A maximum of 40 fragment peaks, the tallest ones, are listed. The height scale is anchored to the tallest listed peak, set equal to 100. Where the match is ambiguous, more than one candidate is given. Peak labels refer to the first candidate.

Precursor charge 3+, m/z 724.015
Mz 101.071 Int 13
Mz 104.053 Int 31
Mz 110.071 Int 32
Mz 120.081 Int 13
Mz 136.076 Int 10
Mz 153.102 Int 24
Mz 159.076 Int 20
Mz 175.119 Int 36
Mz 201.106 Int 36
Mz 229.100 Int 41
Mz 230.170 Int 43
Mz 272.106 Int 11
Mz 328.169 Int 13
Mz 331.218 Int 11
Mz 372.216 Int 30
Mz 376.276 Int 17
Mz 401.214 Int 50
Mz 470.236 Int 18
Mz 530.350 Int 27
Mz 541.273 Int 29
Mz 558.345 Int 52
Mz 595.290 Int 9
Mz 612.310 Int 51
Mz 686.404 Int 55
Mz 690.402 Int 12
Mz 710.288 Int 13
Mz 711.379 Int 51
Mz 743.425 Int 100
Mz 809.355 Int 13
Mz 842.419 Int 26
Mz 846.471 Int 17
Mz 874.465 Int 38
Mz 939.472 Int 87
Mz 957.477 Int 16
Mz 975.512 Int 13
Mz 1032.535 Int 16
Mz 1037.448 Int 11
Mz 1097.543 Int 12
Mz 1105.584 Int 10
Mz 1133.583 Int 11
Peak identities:
175.12 y1
401.21 y3
710.29 y6
809.36 y7
1037.45 y9
331.22 b1
558.35 b3
686.40 b4
743.43 b5
874.47 b6
975.51 b7
1032.54 b8
1133.58 b9
470.24 y4-H3PO4
541.27 y5-H3PO4
612.31 y6-H3PO4
711.38 y7-H3PO4
842.42 y8-H3PO4
939.47 y9-H3PO4
1097.54 y11-H3PO4
530.35 a3
846.47 a6
1105.58 a9
159.08 internal TG
201.11 internal PM-CO
229.10 internal PM
328.17 internal PMV
101.07 Q immonium
104.05 M immonium
230.17 intact tag
Assignment: [TMT6plex]-TNIQGMTGTPMVAAS[Phospho]PER (almost certain, 99%)
Modified residues: a TMT 6/10/11-plex tag on the N-terminus and phosphorylation on S15
Elemental formula: C84[13C]4H150N24[15N]O32PS2
Explained intensity: 85%
Bond coverage: 12 of 17
Protein match: Insulin gene enhancer protein ISL-1 (Isl1, P61374)
Species: Rattus norvegicus
Precursor neutral mass: 2169.023 Da
Order not shown by the fragments: N2-I3, P10-M11, A13-S15, P16-E17

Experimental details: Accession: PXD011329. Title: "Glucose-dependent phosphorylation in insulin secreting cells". Taxon: Rattus norvegicus. Recorded for this sample: strain: INS-1E; material: cell lysate; medium: Krebs-Ringer bicarbonate HEPES buffer; extract: TiO2 phosphopeptide-enriched; multiplexed conditions: high glucose 16.7 mM and low glucose 2.5 mM at 5, 30 and 60 min. Digestion protease: trypsin. Acquisition was done on LTQ Orbitrap Elite.